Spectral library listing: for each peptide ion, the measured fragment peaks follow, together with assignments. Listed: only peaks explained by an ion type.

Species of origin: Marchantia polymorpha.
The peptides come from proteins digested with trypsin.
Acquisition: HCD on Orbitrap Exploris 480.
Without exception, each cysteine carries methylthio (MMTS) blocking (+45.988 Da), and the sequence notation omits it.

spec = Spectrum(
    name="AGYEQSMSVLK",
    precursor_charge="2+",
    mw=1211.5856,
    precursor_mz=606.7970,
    mz_array=[136.075, 664.369, 921.469, 792.426, 193.097, 147.113, 775.401, 260.196, 446.297, 265.118, 292.129, 903.460, 293.113, 129.066, 129.102, 577.336, 130.086, 221.092, 421.171, 359.265, 774.416, 258.108, 240.098, 1141.558, 1084.530, 288.100, 350.133, 393.176, 405.182, 306.111, 216.098],
    intensity_array=[100, 21, 21, 18, 14, 11, 11, 11, 9, 8, 7, 7, 7, 7, 7, 6, 5, 5, 4, 4, 4, 3, 3, 3, 2, 2, 2, 2, 2, 2, 1],
    label=["imm. Y", "y6", "y8", "y7", "internal GY-CO", "y1", "y7-NH3", "y2", "y4", "internal YE-CO", "b3", "y8-H2O", "internal YE", "b2", "y1-H2O", "y5", "y1-NH3", "internal GY", "b4", "y3", "y7-H2O", "internal EQ", "internal EQ-H2O", "y10", "y9", "internal SMS-H2O", "internal GYE", "a4", "internal SMSV", "internal SMS", "internal QS"]
)
Match probability: 0.99

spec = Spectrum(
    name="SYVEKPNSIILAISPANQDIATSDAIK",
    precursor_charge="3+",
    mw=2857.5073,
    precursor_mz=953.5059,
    mz_array=[1343.677, 1132.598, 1430.706, 1018.518, 672.343, 705.376, 1131.603, 223.107, 251.102, 129.102, 933.489, 566.803, 566.305, 634.339, 1175.587, 818.463, 526.225, 1315.724, 1246.631, 350.170, 905.434, 147.112, 509.763, 533.291, 201.123, 1061.547, 479.213, 715.857, 185.128, 169.097, 1544.793, 1543.787, 283.139, 1326.660, 157.133, 272.160, 622.848, 331.234, 258.144, 607.307, 185.092, 411.198, 136.075, 227.175, 500.757, 663.830, 141.102, 639.307, 157.097, 130.086, 298.212, 638.387, 525.301],
    intensity_array=[100, 56, 49, 48, 46, 41, 41, 37, 35, 31, 30, 26, 25, 24, 24, 23, 19, 18, 17, 17, 16, 15, 14, 14, 14, 13, 13, 13, 12, 12, 12, 11, 11, 10, 10, 10, 10, 10, 9, 9, 9, 9, 8, 8, 8, 8, 8, 8, 8, 8, 7, 7, 7],
    label=["y13", "b10 M+1", "y14", "b9", "y13(2+)", "y7", "b10", "a2", "b2", "y1-H2O", "y9", "b10(2+) M+1", "b10(2+)", "y6", "y11", "y8", "internal PANQD", "b12", "y12", "b3", "b8", "y1", "b9(2+)", "y5", "internal SI", "y10", "b4", "y14(2+)", "internal LA", "internal PA", "y15 M+1", "y15", "internal PAN", "y13-NH3", "internal LA-CO", "internal AIS", "b11(2+)", "y3", "y5-H2O(2+)", "b5", "internal SP", "internal PANQ", "imm. Y", "internal II", "b9-H2O(2+)", "y13-NH3(2+)", "internal PA-CO", "internal PANQDI", "internal SP-CO", "y1-NH3", "internal ILA", "internal PNSIIL", "internal PNSII"]
)
Match probability: 0.99

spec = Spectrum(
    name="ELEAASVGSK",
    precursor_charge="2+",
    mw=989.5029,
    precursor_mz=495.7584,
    mz_array=[215.139, 619.340, 291.166, 748.382, 548.303, 477.266, 225.123, 354.165, 390.234, 730.372, 243.133, 147.113, 129.102, 234.144, 201.087, 425.202, 130.086, 173.092, 459.257, 530.294, 273.155, 187.107, 159.113, 861.469, 244.128, 272.124, 359.154, 254.114],
    intensity_array=[100, 67, 57, 54, 52, 43, 33, 30, 24, 19, 18, 14, 14, 12, 10, 9, 4, 4, 4, 4, 4, 4, 4, 3, 3, 3, 3, 3],
    label=["a2", "y7", "y3", "y8", "y6", "y5", "b2-H2O", "b3-H2O", "y4", "y8-H2O", "b2", "y1", "y1-H2O", "y2", "internal EA", "b4-H2O", "y1-NH3", "internal EA-CO", "y5-H2O", "y6-H2O", "y3-H2O", "internal SV", "internal SV-CO", "y9", "internal SVG", "internal EAA", "internal EAAS", "internal EAA-H2O"]
)
Match probability: 0.99